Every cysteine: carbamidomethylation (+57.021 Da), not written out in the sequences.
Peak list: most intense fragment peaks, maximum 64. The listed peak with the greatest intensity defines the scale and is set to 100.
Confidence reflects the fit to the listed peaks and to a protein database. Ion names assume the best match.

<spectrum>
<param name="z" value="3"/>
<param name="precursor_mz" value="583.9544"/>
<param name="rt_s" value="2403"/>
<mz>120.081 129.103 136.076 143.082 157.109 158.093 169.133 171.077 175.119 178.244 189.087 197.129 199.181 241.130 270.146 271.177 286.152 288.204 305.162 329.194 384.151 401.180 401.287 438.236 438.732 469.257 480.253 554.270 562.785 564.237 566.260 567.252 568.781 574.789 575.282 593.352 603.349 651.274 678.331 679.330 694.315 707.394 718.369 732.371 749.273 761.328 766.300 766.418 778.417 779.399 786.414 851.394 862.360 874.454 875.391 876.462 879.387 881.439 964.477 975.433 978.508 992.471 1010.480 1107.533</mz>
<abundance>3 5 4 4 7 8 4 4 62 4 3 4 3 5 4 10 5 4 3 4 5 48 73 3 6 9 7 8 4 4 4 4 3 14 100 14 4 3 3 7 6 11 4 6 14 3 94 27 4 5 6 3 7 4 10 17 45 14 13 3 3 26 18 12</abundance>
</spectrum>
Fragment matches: 175.119: y1, 593.352: y5, 707.394: y6, 761.328: b6, 157.109: y1-H2O, 158.093: y1-NH3, 120.081: Imm-F
What it could be:
- MPQQFENPANPAIHR, low
Measured neutral mass: 1748.841 Da

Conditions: In terms of species, the sample is from Moorella thermoacetica ATCC 39073. The sample: strain: ATCC 39073. Digested with trypsin. Mass spectrometer: Orbitrap Fusion Lumos. Fragmentation method: HCD.